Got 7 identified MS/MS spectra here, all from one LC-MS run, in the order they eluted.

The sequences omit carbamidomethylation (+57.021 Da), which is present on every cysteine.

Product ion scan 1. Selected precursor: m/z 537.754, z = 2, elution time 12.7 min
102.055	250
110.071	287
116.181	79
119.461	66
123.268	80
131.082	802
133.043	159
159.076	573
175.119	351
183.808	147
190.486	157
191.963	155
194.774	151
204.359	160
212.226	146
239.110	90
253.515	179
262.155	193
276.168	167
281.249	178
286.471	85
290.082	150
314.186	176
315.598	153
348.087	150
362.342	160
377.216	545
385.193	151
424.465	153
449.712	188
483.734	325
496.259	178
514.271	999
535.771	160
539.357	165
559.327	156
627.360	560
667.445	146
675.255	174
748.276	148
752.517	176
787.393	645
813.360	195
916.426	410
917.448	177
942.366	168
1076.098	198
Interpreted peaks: 514.271 = y4, 131.082 = a2, 787.393 = y6, 159.076 = b2, 627.360 = y5, 377.216 = y3, 916.426 = y7, 175.119 = y1, 110.071 = Imm-H, 102.055 = Imm-E, 449.712 = y7-18^2, 496.259 = y4-18, 314.186 = y5^2, 276.168 = y2, 133.043 = Imm-C(cam), 385.193 = y6-18^2, 290.082 = int EC
Top hit: SAECLHTTR, 99%
Explained intensity: 59%

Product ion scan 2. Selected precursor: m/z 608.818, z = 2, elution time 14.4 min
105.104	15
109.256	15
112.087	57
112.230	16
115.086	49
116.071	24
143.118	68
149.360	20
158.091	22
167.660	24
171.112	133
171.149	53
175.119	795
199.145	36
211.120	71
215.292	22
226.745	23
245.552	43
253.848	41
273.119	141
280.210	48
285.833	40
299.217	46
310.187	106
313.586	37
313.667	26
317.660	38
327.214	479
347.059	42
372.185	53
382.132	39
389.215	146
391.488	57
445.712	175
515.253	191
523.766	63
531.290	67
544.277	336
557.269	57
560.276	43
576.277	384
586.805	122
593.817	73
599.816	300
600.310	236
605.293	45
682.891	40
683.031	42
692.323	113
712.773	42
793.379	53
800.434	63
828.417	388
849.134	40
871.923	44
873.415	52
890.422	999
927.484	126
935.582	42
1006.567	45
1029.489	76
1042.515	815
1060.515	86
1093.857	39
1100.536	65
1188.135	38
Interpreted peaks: 890.422 = y8, 1042.515 = b10, 175.119 = y1, 327.214 = b3, 828.417 = b8, 599.816 = precursor-18^2, 600.310 = precursor-17^2, 515.253 = y9-17^2, 445.712 = y8^2, 389.215 = y3, 273.119 = y2-17, 171.112 = b2, 927.484 = b9, 692.323 = y6, 310.187 = b3-17, 1029.489 = y9-17, 143.118 = a2, 1100.536 = y10-17, 523.766 = y9^2, 112.087 = Imm-R-17, 372.185 = y3-17, 793.379 = y7, 299.217 = a3, 605.293 = y5, 158.091 = y1-17
Top hit: VARPTSSEVDR, 99%
Explained intensity: 70%

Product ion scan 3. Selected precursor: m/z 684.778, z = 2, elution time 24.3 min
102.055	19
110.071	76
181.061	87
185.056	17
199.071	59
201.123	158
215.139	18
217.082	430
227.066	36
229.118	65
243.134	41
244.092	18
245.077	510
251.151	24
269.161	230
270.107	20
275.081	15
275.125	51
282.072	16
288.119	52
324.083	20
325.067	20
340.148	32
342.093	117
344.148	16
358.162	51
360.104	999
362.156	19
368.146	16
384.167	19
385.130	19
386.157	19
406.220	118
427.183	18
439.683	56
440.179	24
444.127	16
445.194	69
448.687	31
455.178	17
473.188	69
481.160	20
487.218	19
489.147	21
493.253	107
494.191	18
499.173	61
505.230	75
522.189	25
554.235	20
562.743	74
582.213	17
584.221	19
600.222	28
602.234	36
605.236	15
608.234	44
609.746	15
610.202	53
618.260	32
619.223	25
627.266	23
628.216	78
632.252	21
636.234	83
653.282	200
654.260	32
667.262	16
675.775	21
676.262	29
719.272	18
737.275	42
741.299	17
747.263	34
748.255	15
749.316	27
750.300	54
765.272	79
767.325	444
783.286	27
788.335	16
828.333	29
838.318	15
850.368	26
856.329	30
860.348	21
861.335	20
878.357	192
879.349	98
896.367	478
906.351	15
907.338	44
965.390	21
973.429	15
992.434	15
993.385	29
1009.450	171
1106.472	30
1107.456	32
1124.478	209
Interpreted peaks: 360.104 = b3, 245.077 = b2, 896.367 = y7, 767.325 = y6, 217.082 = a2, 269.161 = y2, 1124.478 = y9, 653.282 = y5, 878.357 = y7-18, 1009.450 = y8, 201.123 = int DL-28, 406.220 = y3, 342.093 = b3-18, 493.253 = y4, 879.349 = y7-17, 110.071 = Imm-H, 505.230 = y8^2, 562.743 = y9^2, 473.188 = b4, 445.194 = a4, 229.118 = int DL, 499.173 = int NCSH, 439.683 = y7-18^2, 750.300 = y6-17, 275.125 = int HH, 358.162 = int EDL, 243.134 = int LE, 602.234 = b5, 227.066 = b2-18, 340.148 = int EDL-18, 618.260 = y10-18^2, 1107.456 = y9-17, 448.687 = y7^2, 1106.472 = y9-18, 676.262 = precursor-17^2, 749.316 = y6-18, 522.189 = int CSHH, 440.179 = y7-17^2, 251.151 = y2-18, 627.266 = y10^2, 675.775 = precursor-18^2, 554.235 = y9-17^2, 384.167 = y6^2, 385.130 = int CSH, 102.055 = Imm-E, 362.156 = int SHH, 584.221 = b5-18, 244.092 = int EN, 215.139 = int LE-28, 455.178 = b4-18, 344.148 = int SHH-18, 275.081 = int NC, 992.434 = y8-17
Top hit: DEDLENCSHHL, 99%
Explained intensity: 81%

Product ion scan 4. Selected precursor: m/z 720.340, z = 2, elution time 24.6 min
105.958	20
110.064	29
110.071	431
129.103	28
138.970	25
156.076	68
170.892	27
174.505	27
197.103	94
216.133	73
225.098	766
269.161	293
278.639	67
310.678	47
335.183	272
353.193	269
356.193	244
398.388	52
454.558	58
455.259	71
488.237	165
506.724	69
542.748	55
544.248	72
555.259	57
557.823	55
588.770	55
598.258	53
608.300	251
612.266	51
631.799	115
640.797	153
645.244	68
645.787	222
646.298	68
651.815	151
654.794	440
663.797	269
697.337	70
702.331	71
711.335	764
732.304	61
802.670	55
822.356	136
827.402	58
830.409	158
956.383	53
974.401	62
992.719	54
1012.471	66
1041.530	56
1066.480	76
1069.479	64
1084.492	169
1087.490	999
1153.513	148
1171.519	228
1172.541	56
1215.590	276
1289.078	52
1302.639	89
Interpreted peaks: 1087.490 = y9, 225.098 = b2, 711.335 = precursor-18^2, 654.794 = b11^2, 110.071 = Imm-H, 269.161 = y2, 1215.590 = y10, 335.183 = b3-18, 353.193 = b3, 608.300 = y10^2, 356.193 = y3, 1171.519 = b10, 645.787 = b11-18^2, 1084.492 = b9, 830.409 = y7, 651.815 = y11^2, 1153.513 = b10-18, 822.356 = b7, 197.103 = a2, 1066.480 = b9-18, 216.133 = int SK, 544.248 = y9^2, 455.259 = y4, 1069.479 = y9-18, 732.304 = int PCPDYV, 542.748 = b9^2
Top hit: HSKPCPDYVSHL, 99%
Explained intensity: 74%

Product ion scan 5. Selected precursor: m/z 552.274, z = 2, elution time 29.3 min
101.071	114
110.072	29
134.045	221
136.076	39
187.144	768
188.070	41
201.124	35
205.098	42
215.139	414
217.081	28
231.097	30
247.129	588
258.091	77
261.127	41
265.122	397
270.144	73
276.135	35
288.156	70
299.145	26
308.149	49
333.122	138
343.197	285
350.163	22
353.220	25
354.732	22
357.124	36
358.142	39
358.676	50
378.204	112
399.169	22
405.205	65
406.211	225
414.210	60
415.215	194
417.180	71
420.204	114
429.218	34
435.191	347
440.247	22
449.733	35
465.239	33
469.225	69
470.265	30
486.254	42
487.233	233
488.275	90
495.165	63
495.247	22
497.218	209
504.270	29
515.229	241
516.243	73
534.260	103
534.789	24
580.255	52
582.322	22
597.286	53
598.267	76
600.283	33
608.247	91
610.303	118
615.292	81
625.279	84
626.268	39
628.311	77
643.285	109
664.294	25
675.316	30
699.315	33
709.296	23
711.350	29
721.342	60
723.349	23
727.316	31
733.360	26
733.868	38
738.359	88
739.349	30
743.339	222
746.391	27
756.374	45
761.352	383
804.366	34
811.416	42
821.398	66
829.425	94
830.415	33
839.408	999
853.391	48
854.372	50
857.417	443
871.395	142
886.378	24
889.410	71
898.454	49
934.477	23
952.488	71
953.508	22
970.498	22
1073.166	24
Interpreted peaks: 839.408 = b8-18, 187.144 = a2, 247.129 = y2, 857.417 = b8, 215.139 = b2, 761.352 = y7, 343.197 = b3, 515.229 = int PCGSI, 743.339 = y7-18, 134.045 = y1, 871.395 = y8-18, 101.071 = Imm-Q, 829.425 = a8, 258.091 = int PC, 628.311 = int PCGSII, 952.488 = b9-18, 889.410 = y8, 486.254 = y5-18, 201.124 = int SI, 600.283 = b5, 727.316 = b7-17, 504.270 = y5, 664.294 = y6, 970.498 = b9, 440.247 = b4
Top hit: TIQPCGSIID, 99%
Explained intensity: 52%

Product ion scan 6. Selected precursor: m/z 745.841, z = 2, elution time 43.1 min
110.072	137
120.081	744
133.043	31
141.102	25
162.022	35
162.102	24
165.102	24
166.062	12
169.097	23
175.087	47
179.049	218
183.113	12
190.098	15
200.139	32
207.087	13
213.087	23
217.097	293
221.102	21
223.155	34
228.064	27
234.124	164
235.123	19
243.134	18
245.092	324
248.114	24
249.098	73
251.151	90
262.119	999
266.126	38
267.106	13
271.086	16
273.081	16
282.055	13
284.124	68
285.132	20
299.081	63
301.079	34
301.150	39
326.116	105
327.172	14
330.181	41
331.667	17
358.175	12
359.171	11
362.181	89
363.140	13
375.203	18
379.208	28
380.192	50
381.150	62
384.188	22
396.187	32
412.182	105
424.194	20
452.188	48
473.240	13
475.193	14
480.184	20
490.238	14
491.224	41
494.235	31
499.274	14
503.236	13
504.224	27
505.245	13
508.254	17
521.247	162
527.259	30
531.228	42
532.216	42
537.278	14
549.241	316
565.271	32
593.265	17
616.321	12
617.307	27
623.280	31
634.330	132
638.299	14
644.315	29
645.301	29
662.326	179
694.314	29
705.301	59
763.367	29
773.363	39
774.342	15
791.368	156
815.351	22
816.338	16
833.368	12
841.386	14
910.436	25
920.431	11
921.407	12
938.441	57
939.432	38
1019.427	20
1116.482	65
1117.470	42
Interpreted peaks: 262.119 = b2, 120.081 = Imm-F, 245.092 = b2-17, 549.241 = int PADQH, 179.049 = y1, 662.326 = int PADQHL, 234.124 = a2, 110.072 = Imm-H, 326.116 = y2, 412.182 = int PADQ, 251.151 = int HL, 362.181 = int HLE-18, 284.124 = int PAD, 1116.482 = y9, 381.150 = int DQH, 705.301 = y5, 380.192 = int HLE, 452.188 = int ADQH, 266.126 = int QH, 223.155 = int HL-28, 494.235 = int DQHL, 133.043 = Imm-C(cam), 527.259 = int HLEF, 379.208 = int QHL, 141.102 = int PA-28, 169.097 = int PA, 815.351 = y6-18, 1019.427 = y8, 243.134 = int LE, 375.203 = b3, 508.254 = int QHLE, 816.338 = y6-17, 833.368 = y6, 358.175 = b3-17
Top hit: FNIPADQHLEFC, 99%
Explained intensity: 65%

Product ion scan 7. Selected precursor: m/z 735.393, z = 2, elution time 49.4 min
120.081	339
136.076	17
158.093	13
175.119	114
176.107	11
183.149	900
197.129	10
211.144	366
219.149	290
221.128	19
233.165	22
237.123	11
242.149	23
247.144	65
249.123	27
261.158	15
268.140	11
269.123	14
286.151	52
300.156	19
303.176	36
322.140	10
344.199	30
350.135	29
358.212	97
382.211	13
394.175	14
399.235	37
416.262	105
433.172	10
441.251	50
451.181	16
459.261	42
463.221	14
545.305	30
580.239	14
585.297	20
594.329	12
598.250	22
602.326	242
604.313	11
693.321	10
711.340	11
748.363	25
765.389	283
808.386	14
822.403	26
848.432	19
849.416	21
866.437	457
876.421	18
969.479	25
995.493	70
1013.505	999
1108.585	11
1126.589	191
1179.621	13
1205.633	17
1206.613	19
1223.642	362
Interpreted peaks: 1013.505 = y8, 183.149 = int PI-28, 866.437 = y7, 211.144 = int PI, 1223.642 = y10, 120.081 = Imm-F, 219.149 = a2, 765.389 = y6, 602.326 = y5, 1126.589 = y9, 175.119 = y1, 416.262 = y3, 358.212 = int PIF, 995.493 = y8-18, 247.144 = b2, 286.151 = y2-17, 459.261 = int PIFT, 399.235 = y3-17, 303.176 = y2, 344.199 = b3, 545.305 = y4, 350.135 = int YGE, 249.123 = int FT, 748.363 = y6-17, 242.149 = int LQ, 233.165 = int IF-28, 849.416 = y7-17, 585.297 = y5-17, 221.128 = int FT-28, 1206.613 = y10-17, 848.432 = y7-18, 300.156 = int GEL, 136.076 = Imm-Y, 1205.633 = y10-18, 451.181 = int TYGE, 261.158 = int IF, 463.221 = int YGEL, 158.093 = y1-17, 1108.585 = y9-18, 322.140 = int TYG, 197.129 = int VP
Top hit: FVPIFTYGELQR, 99%
Explained intensity: 95%

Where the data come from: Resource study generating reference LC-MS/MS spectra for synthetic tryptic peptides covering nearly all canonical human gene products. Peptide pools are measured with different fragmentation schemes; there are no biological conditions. Conditions of this sample: run type: standard. The peptide ions were fragmented by HCD. These are synthetic peptides, not a digest.